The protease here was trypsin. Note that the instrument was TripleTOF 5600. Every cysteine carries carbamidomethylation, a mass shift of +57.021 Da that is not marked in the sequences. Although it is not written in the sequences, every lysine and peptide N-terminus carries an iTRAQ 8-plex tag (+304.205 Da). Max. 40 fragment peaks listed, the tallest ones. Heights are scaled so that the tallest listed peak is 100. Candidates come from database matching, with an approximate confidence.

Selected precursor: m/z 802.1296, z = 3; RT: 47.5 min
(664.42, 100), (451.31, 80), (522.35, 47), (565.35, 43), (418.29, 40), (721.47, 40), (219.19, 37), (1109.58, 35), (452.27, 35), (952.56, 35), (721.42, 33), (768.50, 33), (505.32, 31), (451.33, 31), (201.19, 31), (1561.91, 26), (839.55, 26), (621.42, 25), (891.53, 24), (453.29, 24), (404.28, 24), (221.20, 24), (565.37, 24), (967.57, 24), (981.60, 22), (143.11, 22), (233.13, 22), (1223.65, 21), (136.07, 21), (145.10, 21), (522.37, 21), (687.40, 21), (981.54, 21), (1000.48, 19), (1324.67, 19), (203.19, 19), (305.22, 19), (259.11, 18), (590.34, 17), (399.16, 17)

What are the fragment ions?
664.42  b(3)
451.31  y(1)
522.35  y(2)
452.27  b(1)
768.50  y(4)
505.32  y(2)-NH3
621.42  y(3)
565.37  b(2)
967.57  y(7)
1223.65  b(8)
136.07  imm(Y)
981.54  b(6)

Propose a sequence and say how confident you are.
FLVGPYQNTIGAAFVAK
Match confidence: 99%
Could also be: none in contention

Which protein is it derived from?
RAB24, member RAS oncogene family (RAB24, A0ABI7Z8Q9), residues 32 to 48.

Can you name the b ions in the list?
b1, b2, b3, b6 and b8.

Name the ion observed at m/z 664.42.
You are looking at b(3) at m/z 664.42, which corresponds to the first 3 residues (FLV), charge 1+.